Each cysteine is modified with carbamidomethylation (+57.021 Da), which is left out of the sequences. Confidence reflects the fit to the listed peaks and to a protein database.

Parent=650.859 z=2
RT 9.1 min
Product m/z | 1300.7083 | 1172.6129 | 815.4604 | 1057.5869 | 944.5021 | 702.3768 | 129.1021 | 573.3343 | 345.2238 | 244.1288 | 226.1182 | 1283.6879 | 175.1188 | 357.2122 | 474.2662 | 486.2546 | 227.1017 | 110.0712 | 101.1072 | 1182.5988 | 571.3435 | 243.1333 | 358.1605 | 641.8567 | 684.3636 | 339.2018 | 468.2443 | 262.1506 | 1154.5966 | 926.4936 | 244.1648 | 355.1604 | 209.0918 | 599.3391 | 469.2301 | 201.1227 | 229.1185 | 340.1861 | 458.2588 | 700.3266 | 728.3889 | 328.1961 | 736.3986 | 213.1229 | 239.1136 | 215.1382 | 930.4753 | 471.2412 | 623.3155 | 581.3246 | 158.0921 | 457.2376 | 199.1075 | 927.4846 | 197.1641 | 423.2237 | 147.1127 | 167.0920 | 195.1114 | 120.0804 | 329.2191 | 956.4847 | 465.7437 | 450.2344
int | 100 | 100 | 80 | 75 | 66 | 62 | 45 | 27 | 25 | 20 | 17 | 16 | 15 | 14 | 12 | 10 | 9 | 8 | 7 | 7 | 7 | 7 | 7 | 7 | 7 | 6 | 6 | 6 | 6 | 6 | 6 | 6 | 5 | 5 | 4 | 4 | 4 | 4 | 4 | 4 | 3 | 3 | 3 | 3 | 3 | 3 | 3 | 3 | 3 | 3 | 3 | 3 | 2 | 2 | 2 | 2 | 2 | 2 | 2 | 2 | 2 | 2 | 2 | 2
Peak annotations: a1 (101.1072), y1-NH3 (158.0921), y1 (175.1188), int(DL-CO) (201.1227), int(LE-CO) (215.1382), b2-H2O (226.1182), b2-NH3 (227.1017), int(DL) (229.1185), int(LE) (243.1333), b2 (244.1288), y3-NH3 (328.1961), a3 (329.2191), b3-H2O (339.2018), b3-NH3 (340.1861), y3 (345.2238), b3 (357.2122), int(DLE) (358.1605), y4-NH3 (457.2376), a4 (458.2588), b4-H2O (468.2443), b4-NH3 (469.2301), int(DLEI) (471.2412), y4 (474.2662), b4 (486.2546), a5 (571.3435), y5 (573.3343), b5-H2O (581.3246), b5 (599.3391), precursor-H2O++ (641.8567), y6-H2O (684.3636), y6 (702.3768), y7 (815.4604), y8-H2O (926.4936), y8-NH3 (927.4846), y8 (944.5021), b8 (956.4847), y9 (1057.5869), y10-H2O (1154.5966), y10 (1172.6129), precursor (1300.7083)
Proposed sequence: KDLEIEVEGLR - secure, 99%
Calculated mass: 1299.7034 Da; Share of listed intensity explained: 84%; Cleavages seen: 9 of 10; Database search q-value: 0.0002; Neutral mass: 1299.703 Da

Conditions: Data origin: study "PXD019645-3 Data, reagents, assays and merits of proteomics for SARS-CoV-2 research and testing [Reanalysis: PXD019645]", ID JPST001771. Recorded for this sample: material: cells. enzyme=trypsin. Mass spectrometer: Orbitrap Fusion Lumos.